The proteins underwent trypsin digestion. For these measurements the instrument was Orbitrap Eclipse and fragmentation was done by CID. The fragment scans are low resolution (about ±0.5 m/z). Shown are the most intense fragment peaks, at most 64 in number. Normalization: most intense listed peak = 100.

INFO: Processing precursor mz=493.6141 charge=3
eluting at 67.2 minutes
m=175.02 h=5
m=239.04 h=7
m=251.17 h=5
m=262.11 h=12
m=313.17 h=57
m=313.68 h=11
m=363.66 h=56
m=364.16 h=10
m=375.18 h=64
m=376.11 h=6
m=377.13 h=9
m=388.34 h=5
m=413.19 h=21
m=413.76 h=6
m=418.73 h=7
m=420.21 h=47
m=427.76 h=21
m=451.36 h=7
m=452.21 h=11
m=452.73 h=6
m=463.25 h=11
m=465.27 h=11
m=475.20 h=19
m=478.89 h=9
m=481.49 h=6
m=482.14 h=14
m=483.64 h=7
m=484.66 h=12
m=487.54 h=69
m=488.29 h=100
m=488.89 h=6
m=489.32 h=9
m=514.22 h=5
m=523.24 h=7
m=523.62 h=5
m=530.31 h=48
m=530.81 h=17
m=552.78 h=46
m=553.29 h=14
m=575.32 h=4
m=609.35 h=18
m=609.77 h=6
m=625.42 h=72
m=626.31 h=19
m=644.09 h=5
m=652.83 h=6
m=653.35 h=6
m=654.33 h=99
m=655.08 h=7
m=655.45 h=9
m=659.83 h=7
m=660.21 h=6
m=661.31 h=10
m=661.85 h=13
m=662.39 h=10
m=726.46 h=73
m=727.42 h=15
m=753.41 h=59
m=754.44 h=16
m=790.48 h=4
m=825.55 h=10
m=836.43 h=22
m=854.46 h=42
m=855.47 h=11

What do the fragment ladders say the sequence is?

Given a precursor m/z of 493.6141 and a charge of 3+, the neutral mass equals 1477.820 Da.

Beginning at water plus a proton (19.018), read the y ions from the C-terminus:
y1 175.02: +156.00 = R
y2 262.11: +87.09 = S
y3 375.18: +113.07 = L/I
y4 488.29: +113.11 = L/I
y5 625.42: +137.13 = H
y6 726.46: +101.04 = T
y7 825.55: +99.09 = V
From the last y ion to the intact peptide (MH+): 653.28 = tentatively W + Y, after taking off the terminal +304.21, order unknown

b series from the N-terminal end, starting value H+ (1.007):
b1 420.21: +419.20 = D with the terminal +304.21
b3 654.33: +234.12 = tentatively A + Y, or F + S, or H + P, or M(+15.99) + S, order unknown
b4 753.41: +99.08 = V
b5 854.46: +101.05 = T

That gives (tmtpro)-D[234.12 Da]VTHLLSR; these steps do not settle the rest. Any L could be I.

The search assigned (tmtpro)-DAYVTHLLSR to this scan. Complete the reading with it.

234.12: AY, 234.100 by calculation
Peptide mass: 1477.821 Da (calculated).

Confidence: 0.99
Annotation: y1 at 175.02, y2 at 262.11, y3 at 375.18, y4 at 488.29, y5 at 625.42, y5++ at 313.17, y6 at 726.46, y6++ at 363.66, y7 at 825.55, y7++ at 413.19, y9++ at 530.31, b1 at 420.21, b3 at 654.33, b4 at 753.41, b5 at 854.46, b5++ at 427.76, b7++ at 552.78, b8++ at 609.35, b9++ at 652.83, b5-H2O at 836.43, b5-H2O++ at 418.73, a2 at 463.25, y3 M+1 at 376.11, y6 M+1 at 727.42, b4 M+1 at 754.44, b5 M+1 at 855.47